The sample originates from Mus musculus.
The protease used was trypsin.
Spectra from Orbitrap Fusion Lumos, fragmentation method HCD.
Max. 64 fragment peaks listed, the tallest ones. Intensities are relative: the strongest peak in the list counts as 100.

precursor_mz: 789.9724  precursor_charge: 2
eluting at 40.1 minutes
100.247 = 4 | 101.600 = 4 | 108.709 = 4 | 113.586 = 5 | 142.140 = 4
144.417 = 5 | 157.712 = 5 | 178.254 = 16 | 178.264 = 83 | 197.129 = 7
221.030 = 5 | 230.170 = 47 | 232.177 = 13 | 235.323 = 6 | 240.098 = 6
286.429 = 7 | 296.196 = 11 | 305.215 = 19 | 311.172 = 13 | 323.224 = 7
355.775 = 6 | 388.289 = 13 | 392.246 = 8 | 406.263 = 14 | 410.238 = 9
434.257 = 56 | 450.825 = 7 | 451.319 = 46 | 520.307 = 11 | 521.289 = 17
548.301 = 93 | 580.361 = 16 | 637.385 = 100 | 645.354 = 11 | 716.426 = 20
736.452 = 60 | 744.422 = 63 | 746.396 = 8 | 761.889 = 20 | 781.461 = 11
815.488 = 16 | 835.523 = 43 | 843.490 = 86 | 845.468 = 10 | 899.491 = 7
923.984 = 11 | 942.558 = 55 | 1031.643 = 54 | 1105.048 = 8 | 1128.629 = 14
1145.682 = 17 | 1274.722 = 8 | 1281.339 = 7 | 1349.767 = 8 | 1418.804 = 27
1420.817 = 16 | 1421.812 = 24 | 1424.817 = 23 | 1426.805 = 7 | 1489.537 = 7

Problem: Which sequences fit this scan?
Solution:
- (tmtpro)-ENPVVVGEK(tmtpro) [almost certain]

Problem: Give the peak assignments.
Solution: y1 (451.319) | y2 (580.361) | y3 (637.385) | y4 (736.452) | y5 (835.523) | y7 (1031.643) | y8 (1145.682) | b1 (434.257) | b2 (548.301) | b3 (645.354) | b4 (744.422) | b5 (843.490) | b6 (942.558) | b8 (1128.629) | a1 (406.263) | a2 (520.307) | a4 (716.426) | precursor-NH3++ (781.461) | internal-PV (197.129) | internal-PVV (296.196) | internal-NPV (311.172) | internal-NPVV (410.238) | tag ion (305.215)

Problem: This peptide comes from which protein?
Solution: AN1-type zinc finger protein 6 (Zfand6, Q9DCH6), residues 211 to 219.

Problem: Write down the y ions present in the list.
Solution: y1, y2, y3, y4, y5, y7 and y8.

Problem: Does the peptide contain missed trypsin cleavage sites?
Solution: None present.